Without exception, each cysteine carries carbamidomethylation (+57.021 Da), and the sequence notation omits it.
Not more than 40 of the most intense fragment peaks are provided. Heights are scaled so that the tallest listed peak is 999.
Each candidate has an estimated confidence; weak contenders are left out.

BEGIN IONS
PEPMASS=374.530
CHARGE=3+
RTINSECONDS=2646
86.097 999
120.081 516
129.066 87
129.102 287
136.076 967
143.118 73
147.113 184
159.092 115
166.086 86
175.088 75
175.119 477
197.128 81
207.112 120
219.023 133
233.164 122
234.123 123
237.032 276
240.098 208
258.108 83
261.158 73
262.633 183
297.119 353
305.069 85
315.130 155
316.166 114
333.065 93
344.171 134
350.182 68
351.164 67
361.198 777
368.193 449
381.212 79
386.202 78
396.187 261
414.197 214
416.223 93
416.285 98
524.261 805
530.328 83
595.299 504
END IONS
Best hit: EQGVLAYWR
Assignment confidence: high
PTMs: none
Chemical formula: C52H76N14O14
Theoretical neutral mass: 1120.5665 Da
Bonds covered: 7 of 8
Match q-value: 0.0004
Organism: Psylliodes chrysocephalus
Precursor neutral mass: 1120.568 Da
Residues whose order the peaks leave open: E1-Q2
Ion assignments: 86.10 imm L/I, 136.08 imm Y, 159.09 imm W, 175.12 y_1, 240.10 b_2-H2O, 258.11 b_2, 262.63 y_3^2+, 297.12 b_3-H2O, 315.13 b_3, 344.17 y_2-NH3, 361.20 y_2, 386.20 a_4, 396.19 b_4-H2O, 414.20 b_4, 524.26 y_3, 595.30 y_4

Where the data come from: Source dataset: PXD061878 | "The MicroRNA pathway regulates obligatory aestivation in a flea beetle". Species of origin: Psylliodes chrysocephalus. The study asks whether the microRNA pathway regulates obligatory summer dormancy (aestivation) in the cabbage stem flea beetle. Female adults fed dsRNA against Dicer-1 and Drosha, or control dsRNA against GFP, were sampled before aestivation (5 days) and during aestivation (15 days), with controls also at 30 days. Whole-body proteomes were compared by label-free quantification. Sample details: material: whole body, adult females (pool of 4). The digest was prepared with trypsin. These are HCD spectra acquired on Q Exactive.